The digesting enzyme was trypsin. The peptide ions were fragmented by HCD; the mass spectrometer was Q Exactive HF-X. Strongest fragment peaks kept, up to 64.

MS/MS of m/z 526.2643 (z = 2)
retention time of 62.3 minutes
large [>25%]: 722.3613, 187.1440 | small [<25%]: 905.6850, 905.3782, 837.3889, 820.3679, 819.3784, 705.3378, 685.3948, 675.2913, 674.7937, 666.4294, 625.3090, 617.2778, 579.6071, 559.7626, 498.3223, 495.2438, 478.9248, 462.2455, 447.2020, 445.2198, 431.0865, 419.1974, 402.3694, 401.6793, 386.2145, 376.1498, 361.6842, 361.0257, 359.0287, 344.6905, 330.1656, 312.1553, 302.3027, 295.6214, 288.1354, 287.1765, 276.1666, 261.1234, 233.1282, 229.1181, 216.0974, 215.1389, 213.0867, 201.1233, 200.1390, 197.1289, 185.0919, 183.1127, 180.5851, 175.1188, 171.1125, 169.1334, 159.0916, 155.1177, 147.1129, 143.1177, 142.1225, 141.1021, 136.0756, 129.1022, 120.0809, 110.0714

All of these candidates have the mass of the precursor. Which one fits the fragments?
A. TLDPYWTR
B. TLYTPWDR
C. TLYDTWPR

Answer: A
How many b and y ions match? 10 for A, 4 for B and 4 for C.

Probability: 0.99
Fragment matches: 136.0756 [imm(Y)], 159.0916 [imm(W)], 175.1188 [y1], 185.0919 [internal DP-CO], 187.1440 [a2], 197.1289 [b2-H2O], 201.1233 [internal LD-CO], 213.0867 [internal DP], 215.1389 [b2], 229.1181 [internal LD], 233.1282 [internal PY-CO], 261.1234 [internal PY], 276.1666 [y2], 288.1354 [internal WT], 312.1553 [b3-H2O], 330.1656 [b3], 361.6842 [y5++], 376.1498 [internal DPY], 419.1974 [y6++], 445.2198 [y3-NH3], 447.2020 [internal PYW], 462.2455 [y3], 625.3090 [y4], 705.3378 [y5-NH3], 722.3613 [y5], 819.3784 [y6-H2O], 820.3679 [y6-NH3], 837.3889 [y6]